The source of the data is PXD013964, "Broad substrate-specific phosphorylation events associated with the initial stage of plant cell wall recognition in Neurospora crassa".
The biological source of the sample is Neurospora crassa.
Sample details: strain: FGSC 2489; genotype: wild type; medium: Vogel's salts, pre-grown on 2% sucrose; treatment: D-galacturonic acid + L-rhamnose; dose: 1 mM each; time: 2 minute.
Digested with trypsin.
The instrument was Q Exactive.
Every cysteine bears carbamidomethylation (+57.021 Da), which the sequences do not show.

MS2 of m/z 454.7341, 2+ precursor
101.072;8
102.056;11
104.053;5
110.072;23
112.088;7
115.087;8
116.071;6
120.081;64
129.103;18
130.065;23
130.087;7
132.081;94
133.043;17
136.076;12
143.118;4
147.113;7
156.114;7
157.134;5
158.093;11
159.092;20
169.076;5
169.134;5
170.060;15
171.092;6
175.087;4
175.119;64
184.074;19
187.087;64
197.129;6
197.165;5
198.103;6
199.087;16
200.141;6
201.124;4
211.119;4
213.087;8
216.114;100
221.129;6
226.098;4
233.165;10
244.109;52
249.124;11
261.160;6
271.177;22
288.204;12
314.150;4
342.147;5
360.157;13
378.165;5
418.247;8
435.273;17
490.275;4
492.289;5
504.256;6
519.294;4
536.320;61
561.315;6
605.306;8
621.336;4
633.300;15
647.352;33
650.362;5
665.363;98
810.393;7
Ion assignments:
y1	175.119
y2	288.204
y3	435.273
y4	536.320
y5	665.363
b2	244.109
y1-NH3	158.093
y2-NH3	271.177
y3-NH3	418.247
y4-NH3	519.294
y5-H2O	647.352
b2-H2O	226.098
a2	216.114
TF-CO internal	221.129
FL-CO internal	233.165
TF internal	249.124
FL internal	261.160
ETF-H2O internal	360.157
ETF internal	378.165
immonium E	102.056
immonium R-NH3	112.088
immonium F	120.081
immonium W	159.092
Match: GWETFLR (99%)
Mods: none
Precursor mass error: -1.7 ppm
Species: Neurospora crassa
Order not shown by the fragments: G1-W2